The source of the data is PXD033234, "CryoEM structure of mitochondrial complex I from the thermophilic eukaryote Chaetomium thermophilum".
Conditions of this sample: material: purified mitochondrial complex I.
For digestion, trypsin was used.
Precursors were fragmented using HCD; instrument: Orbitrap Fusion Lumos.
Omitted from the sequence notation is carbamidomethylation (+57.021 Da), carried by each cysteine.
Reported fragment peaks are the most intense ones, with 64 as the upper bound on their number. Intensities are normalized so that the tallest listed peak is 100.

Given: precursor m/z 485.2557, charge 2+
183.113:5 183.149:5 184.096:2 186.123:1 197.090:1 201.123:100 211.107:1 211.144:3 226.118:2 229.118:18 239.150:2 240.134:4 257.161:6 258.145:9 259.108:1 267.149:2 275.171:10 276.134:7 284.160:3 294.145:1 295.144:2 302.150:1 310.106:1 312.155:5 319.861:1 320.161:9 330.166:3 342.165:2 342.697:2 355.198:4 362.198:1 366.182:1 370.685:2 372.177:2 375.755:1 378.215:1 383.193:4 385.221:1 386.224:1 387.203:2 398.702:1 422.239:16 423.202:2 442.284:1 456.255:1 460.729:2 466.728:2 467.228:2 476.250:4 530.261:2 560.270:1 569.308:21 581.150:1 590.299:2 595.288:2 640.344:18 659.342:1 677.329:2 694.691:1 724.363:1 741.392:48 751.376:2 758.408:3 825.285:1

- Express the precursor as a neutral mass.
  The value is 968.497 Da, the product of (m/z − 1.00728) and 2.

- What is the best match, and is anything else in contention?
  DLTAFFQK
Match probability: 99%
Other candidates: none

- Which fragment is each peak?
  201.123: a2, 211.107: b2-H2O, 229.118: b2, 257.161: y2-H2O, 258.145: y2-NH3, 267.149: int(FF-CO), 275.171: y2, 276.134: int(FQ), 295.144: int(FF), 302.150: int(TAF-H2O), 312.155: b3-H2O, 320.161: int(TAF), 330.166: b3, 362.198: y6-H2O^2+, 366.182: int(AFF), 383.193: b4-H2O, 422.239: y3, 423.202: int(FFQ), 467.228: int(TAFF), 476.250: precursor-H2O^2+, 530.261: b5-H2O, 569.308: y4, 640.344: y5, 677.329: b6-H2O, 724.363: y6-NH3, 741.392: y6

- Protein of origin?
  Dienelactone hydrolase domain-containing protein (CTHT_0013300, G0S1E4, Chaetomium thermophilum), residues 193 to 200.

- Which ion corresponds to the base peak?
  Ion: a2. m/z: 201.123. Corresponds to the first 2 residues (DL), charge 1+, minus CO.

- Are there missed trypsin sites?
  Zero.

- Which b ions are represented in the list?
  b2 and b3.